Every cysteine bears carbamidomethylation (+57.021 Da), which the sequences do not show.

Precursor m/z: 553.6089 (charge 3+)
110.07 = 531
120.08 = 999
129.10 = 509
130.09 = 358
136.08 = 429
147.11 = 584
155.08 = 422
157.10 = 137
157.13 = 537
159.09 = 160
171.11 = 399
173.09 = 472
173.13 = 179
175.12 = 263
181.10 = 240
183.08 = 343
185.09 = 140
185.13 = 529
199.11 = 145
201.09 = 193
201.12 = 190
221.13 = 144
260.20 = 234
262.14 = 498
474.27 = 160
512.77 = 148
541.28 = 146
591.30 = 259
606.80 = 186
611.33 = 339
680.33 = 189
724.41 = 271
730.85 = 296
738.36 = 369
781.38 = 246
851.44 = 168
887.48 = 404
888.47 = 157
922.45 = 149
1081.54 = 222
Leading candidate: PTTFMGHYLHEVAR
Probability correct: 99%
Could also be: none found
Calculated monoisotopic mass: 1657.8035 Da
Mass error: +0.8 ppm
Matched intensity: 45%
Protein: Albumin (Alb, P07724)
Location: 155-168
Protein's organism: Mus musculus
Observed mass: 1657.805 Da
Specificity: one end was not made by the enzyme
Residues whose order the peaks leave open: E11-A13
Peak identities: 175.12 [y1], 474.27 [y4], 611.33 [y5], 724.41 [y6], 887.48 [y7], 512.77 [y8²⁺], 1081.54 [y9], 541.28 [y9²⁺], 606.80 [y10²⁺], 680.33 [y11²⁺], 730.85 [y12²⁺], 781.38 [y13²⁺], 199.11 [b2], 181.10 [b2-H2O], 171.11 [a2], 110.07 [imm H], 120.08 [imm F], 136.08 [imm Y]

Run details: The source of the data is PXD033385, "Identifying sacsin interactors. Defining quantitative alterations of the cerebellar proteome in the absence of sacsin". The study covers Homo sapiens and Mus musculus. The proteins had been digested by trypsin. How were the ions fragmented? By HCD.